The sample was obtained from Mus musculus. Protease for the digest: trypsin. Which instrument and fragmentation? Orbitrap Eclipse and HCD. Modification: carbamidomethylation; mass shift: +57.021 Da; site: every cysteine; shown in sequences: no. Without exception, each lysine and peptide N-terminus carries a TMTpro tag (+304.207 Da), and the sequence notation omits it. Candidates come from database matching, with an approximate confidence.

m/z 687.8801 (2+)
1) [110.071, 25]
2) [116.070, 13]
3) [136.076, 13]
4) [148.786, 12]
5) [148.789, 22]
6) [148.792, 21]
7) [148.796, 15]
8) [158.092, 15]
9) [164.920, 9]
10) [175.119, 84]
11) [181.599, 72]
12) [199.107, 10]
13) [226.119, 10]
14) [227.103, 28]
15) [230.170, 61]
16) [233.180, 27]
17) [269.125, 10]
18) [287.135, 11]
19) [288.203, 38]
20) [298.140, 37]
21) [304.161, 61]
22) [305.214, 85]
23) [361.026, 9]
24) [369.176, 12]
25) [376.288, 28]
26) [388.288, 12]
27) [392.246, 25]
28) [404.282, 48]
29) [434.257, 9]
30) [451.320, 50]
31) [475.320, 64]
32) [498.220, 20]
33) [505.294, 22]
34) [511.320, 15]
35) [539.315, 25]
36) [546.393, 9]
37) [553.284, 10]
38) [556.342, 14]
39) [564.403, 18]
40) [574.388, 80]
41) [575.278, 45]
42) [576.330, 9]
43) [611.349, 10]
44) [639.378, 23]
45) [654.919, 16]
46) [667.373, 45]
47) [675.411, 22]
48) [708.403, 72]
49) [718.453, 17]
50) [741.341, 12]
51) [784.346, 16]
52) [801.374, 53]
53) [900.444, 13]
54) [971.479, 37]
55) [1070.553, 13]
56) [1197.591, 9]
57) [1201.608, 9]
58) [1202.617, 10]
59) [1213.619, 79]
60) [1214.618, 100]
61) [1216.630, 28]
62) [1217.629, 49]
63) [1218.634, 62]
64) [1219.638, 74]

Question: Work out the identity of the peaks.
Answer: 175.119 [y(1)]; 304.161 [y(2)]; 575.278 [y(5)]; 801.374 [y(7)]; 900.444 [y(8)]; 971.479 [y(9)]; 404.282 [b(1)]; 475.320 [b(2)]; 574.388 [b(3)]; 158.092 [y(1)-NH3]; 287.135 [y(2)-NH3]; 784.346 [y(7)-NH3]; 376.288 [a(1)]; 546.393 [a(3)]; 298.140 [internal-PEA]; 369.176 [internal-PEAA]; 498.220 [internal-PEAAE]; 305.214 [whole tag]

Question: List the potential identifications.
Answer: VAVPEAAEER
Posterior probability: 99%
Other candidates: -

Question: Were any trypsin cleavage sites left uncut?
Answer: No site was missed.

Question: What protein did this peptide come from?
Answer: Eukaryotic translation initiation factor 3 subunit B (Eif3b, Q8JZQ9), residues 7 to 16.